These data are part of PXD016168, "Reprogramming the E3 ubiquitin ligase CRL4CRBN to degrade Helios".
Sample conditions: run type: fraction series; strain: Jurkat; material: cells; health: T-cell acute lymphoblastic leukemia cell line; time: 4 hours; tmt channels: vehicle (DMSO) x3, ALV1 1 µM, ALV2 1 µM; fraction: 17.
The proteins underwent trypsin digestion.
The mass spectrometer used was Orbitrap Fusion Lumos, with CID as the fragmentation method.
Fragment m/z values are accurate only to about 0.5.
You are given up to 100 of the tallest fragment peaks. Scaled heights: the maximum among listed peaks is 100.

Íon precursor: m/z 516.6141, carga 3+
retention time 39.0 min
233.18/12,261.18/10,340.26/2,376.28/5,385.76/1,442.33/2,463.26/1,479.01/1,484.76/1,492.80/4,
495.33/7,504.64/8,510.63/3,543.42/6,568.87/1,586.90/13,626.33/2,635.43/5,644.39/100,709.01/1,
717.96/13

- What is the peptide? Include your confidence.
  LFDSTTLEHQK(+229.16)
Chance of being right: 0.99
Competing matches: nothing close

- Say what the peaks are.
  644.39 y9^2
717.96 y10^2
586.90 y8^2 or b10^2
233.18 a2
261.18 b2
543.42 y7^2
635.43 y9-18^2
492.80 y6^2
510.63 precursor-18^3
463.26 b4

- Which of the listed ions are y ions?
  y6, y7, y9 and y10.

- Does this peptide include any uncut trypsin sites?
  No site was missed.

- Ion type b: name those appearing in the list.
  b2 and b4.